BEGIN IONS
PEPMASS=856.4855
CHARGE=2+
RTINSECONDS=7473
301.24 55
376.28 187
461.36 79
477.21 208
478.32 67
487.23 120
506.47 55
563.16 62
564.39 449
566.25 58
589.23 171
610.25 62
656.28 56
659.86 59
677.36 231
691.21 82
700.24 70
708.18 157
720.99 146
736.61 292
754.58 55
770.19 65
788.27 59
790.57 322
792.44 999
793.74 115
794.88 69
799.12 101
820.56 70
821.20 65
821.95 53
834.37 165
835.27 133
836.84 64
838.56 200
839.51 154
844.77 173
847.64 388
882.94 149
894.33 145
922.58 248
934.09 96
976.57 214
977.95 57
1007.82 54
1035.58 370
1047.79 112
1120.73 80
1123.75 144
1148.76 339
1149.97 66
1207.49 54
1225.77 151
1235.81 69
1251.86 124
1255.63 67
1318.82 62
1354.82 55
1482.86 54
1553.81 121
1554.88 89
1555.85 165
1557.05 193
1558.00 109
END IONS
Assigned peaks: 301.24 = b1, 376.28 = y1, 461.36 = b2, 477.21 = y2, 478.32 = y2 iso1, 564.39 = y3, 589.23 = b3, 677.36 = y4, 736.61 = b4, 790.57 = y5, 847.64 = parent-H2O++, 922.58 = b5, 976.57 = y6, 1035.58 = b6, 1120.73 = a7, 1123.75 = y7, 1148.76 = b7, 1235.81 = b8, 1251.86 = y8, 1318.82 = b9-H2O
ID: (tmt)-AC(cam)QFWLISTK(tmt), 0.99
Elemental formula: C74[13C]8H128N16[15N]2O19S
Theoretical neutral mass: 1710.9533 Da
Precursor mass error: +1.8 ppm
Share of listed intensity explained: 44%
Taxon: Paratrimastix pyriformis
Precursor neutral mass: 1710.956 Da
Residues the ladder does not order: none

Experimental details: The sample derives from Paratrimastix pyriformis. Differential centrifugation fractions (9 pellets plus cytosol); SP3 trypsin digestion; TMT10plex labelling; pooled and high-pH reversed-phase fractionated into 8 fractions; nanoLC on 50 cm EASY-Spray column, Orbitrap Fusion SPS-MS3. Sample details: material: cells; tmt channels: differential centrifugation subcellular fractions (LOPIT). The enzyme used for digestion was trypsin. The mass spectrometer used was Orbitrap Fusion, with CID as the fragmentation method. Expect fragment mass errors of up to 0.5 m/z.